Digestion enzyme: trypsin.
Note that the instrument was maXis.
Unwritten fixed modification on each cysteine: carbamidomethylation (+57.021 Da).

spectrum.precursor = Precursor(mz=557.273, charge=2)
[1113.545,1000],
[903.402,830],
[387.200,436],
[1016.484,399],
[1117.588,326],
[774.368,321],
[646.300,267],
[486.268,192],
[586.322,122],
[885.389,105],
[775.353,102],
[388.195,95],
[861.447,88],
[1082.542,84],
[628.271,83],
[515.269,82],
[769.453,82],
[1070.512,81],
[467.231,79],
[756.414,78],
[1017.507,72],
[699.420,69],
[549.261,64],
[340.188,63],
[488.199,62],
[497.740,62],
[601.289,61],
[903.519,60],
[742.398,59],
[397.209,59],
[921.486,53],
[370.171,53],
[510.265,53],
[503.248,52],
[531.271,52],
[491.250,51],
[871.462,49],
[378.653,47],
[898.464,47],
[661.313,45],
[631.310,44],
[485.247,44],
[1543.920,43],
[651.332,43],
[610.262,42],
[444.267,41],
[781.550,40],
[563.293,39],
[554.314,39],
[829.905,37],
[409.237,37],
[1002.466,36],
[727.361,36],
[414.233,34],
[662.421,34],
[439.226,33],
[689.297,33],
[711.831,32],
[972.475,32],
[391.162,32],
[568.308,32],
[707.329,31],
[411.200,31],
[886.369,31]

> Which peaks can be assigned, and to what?
387.200: y3 +PDR
486.268: y4 +V
646.300: y5 +C
903.402: y7 +EQ
1016.484: y8 +L
340.188: b3 +PLE
370.171: y3-NH3
885.389: y7-H2O
886.369: y7-NH3
610.262: b5-H2O
1113.545: parent

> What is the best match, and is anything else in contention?
PLEQCVPDR, probability 0.99

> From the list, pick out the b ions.
b3.

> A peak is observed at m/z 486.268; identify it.
At m/z 486.268: y4, corresponding to the last 4 residues (VPDR), charge 1+.

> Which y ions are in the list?
y3, y4, y5, y7 and y8.

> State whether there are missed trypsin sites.
Missed sites: 0.